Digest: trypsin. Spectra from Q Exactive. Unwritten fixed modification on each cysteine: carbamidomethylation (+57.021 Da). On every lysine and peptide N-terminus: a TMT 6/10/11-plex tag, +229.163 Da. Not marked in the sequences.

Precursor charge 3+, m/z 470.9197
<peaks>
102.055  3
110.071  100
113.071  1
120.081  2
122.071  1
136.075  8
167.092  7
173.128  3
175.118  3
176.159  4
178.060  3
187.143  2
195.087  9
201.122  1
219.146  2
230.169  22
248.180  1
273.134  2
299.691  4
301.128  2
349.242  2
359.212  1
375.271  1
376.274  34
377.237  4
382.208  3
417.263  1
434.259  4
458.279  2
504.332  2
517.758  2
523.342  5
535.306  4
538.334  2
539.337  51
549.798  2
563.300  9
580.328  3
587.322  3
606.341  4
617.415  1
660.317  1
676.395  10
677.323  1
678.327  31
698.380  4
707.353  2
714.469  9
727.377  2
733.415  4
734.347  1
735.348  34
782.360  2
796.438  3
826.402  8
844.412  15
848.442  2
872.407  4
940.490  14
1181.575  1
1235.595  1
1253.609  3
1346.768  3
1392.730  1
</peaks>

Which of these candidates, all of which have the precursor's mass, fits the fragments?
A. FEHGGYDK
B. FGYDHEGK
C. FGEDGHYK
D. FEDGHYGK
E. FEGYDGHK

C

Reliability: almost certain
Annotated peaks: 102.06 imm(E) | 110.07 imm(H) | 120.08 imm(F) | 136.08 imm(Y) | 167.09 int GH-CO | 195.09 int GH | 230.17 cleaved tag | 273.13 int HY-CO | 301.13 int HY | 349.24 a1 | 376.27 y1 | 377.24 b1 | 434.26 b2 | 517.76 y7²⁺ | 535.31 a3 | 539.34 y2 | 563.30 b3 | 660.32 b4-H2O | 676.40 y3 | 678.33 b4 | 707.35 a5 | 733.42 y4 | 735.35 b5 | 844.41 a6 | 848.44 y5 | 872.41 b6